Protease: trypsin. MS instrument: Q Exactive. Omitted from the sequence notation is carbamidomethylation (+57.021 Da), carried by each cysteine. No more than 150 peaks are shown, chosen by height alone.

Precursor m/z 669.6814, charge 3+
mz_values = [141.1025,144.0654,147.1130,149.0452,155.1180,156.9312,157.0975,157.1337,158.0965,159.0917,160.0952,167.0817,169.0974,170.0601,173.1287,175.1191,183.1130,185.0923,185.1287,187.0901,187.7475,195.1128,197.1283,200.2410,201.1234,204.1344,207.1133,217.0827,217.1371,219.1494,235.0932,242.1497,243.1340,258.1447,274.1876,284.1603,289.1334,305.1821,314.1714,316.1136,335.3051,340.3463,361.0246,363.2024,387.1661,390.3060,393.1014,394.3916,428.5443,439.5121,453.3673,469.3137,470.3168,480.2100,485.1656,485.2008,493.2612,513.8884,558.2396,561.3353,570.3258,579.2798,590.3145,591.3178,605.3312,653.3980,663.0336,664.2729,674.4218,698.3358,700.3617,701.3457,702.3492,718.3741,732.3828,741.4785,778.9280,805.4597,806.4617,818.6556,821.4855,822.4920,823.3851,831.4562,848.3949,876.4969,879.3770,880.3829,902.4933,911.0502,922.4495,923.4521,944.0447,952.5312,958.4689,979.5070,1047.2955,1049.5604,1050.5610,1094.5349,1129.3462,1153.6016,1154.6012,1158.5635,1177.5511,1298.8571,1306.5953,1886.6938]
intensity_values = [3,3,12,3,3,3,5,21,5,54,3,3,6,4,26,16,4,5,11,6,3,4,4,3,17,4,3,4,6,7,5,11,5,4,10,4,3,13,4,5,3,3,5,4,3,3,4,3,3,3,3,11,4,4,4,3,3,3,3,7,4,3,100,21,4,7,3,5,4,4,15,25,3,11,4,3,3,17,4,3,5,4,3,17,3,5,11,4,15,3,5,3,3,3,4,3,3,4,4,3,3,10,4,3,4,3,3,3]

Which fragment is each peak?
y(1)+ at 147.11 | y(2)+ at 204.13 | y(3)+ at 305.18 | y(5)+ at 493.26 | y(6)+ at 590.31 | y(7)+ at 718.37 | y(8)+ at 831.46 | y(9)+ at 902.49 | y(10)+ at 1049.56 | b(2)+ at 201.12 | b(9)+ at 958.47 | y(7)-H2O+ at 700.36 | y(7)-NH3+ at 701.35 | b(2)-H2O+ at 183.11 | b(3)-H2O+ at 284.16 | b(7)-H2O+ at 698.34 | b(11)-H2O+ at 1158.56 | a(2)+ at 173.13 | internal AEL at 314.17 | internal DAE at 316.11 | y(6)+ isotope at 591.32 | y(7)-NH3+ isotope at 702.35 | y(10)+ isotope at 1050.56

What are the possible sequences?
VTTVDAELEFAIQPSTTGK
How sure: 99%